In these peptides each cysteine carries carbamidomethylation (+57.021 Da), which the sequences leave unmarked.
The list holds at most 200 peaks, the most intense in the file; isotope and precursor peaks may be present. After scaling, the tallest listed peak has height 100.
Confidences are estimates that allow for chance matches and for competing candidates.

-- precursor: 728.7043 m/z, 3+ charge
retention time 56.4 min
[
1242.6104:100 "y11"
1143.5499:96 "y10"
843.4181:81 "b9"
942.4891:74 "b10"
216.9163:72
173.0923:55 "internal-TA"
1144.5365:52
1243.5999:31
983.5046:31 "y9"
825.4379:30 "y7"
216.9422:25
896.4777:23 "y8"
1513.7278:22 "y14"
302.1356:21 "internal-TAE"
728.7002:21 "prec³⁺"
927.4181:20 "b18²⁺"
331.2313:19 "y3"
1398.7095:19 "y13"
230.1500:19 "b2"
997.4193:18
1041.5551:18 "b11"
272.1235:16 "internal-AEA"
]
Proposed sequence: KTAEAGLDGVVCSAHEVEAIK
Chance of being right: 0.99
Next best: nothing close
PTMs: only the fixed ones
Chemical formula: C92H154N26O33S
Monoisotopic mass: 2183.0892 Da
Share of listed intensity explained: 77%
Bond coverage: 10 of 20
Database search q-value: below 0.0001
Source protein: Orotidine 5'-phosphate decarboxylase (pyrF, Q8DTV1)
Taxon: Streptococcus mutans
Neutral mass: 2183.091 Da

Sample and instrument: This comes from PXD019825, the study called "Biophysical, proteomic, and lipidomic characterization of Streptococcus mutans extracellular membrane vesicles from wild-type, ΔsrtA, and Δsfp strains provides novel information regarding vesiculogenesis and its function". In terms of species, the sample is from Streptococcus mutans serotype C. Recorded for this sample: material: cytoplasmic membrane; medium: Terleckyj defined medium; genotype: sfp deletion. Enzyme: trypsin. Source instrument: Q Exactive HF.